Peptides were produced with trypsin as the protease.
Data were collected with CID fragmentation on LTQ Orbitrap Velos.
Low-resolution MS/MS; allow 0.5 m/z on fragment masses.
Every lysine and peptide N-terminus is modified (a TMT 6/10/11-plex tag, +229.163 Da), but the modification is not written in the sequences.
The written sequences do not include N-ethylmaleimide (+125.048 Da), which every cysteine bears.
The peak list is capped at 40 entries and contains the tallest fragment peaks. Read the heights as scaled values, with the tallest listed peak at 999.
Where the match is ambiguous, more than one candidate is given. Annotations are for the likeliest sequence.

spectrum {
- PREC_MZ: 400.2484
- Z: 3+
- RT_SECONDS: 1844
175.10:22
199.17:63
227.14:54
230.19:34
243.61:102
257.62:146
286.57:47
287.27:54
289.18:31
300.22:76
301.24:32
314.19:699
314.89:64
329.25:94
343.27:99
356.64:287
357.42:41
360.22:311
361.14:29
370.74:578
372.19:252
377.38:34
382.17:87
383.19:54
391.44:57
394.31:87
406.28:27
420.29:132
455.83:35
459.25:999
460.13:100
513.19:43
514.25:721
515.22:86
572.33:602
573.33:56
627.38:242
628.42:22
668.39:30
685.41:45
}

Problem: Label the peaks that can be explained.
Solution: 175.10 y1, 230.19 y4 2+, 257.62 b2 2+, 286.57 y5 2+, 289.18 y2, 314.19 b3 2+, 343.27 y6 2+, 360.22 y3, 361.14 y3 13C, 370.74 b4 2+, 394.31 precursor-H2O 3+, 420.29 b5 2+, 455.83 b6 2+, 459.25 y4, 460.13 y4 13C, 514.25 b2, 515.22 b2 13C, 572.33 y5, 573.33 y5 13C, 627.38 b3, 628.42 b3 13C, 668.39 y6-NH3, 685.41 y6

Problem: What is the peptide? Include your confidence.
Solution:
  FHLLVANR | confident, 99%

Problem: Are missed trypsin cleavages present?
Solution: No, none.

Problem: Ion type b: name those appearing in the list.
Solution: b2, b3, b4, b5 and b6.

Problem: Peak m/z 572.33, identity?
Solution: m/z: 572.33 | Ion: y5 | Description: the last 5 residues (LVANR), charge 1+